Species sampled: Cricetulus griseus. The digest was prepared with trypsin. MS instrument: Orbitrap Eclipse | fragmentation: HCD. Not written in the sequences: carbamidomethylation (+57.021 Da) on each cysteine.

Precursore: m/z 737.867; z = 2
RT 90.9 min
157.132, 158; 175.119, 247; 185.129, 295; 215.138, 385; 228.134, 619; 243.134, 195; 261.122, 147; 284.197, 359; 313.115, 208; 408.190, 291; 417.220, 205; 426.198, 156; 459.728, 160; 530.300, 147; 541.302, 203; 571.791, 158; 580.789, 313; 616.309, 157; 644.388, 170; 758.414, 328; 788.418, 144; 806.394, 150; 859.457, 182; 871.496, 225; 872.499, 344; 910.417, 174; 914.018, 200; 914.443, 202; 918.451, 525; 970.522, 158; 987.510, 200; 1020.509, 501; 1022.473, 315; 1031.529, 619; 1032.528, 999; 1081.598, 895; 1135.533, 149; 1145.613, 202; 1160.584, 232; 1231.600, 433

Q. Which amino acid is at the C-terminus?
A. Arginine (R)

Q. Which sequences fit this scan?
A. ADGSICLDILQNR (high, 99%)

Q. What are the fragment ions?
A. y(8) (1031.529) | y(6) (758.414) | y(1) (175.119) | y(7) (871.496) | b(4)-H2O (313.115) | y(3) (417.220) | b(5)-H2O (426.198) | y(4) (530.300)

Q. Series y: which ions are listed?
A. y1, y3, y4, y6, y7 and y8.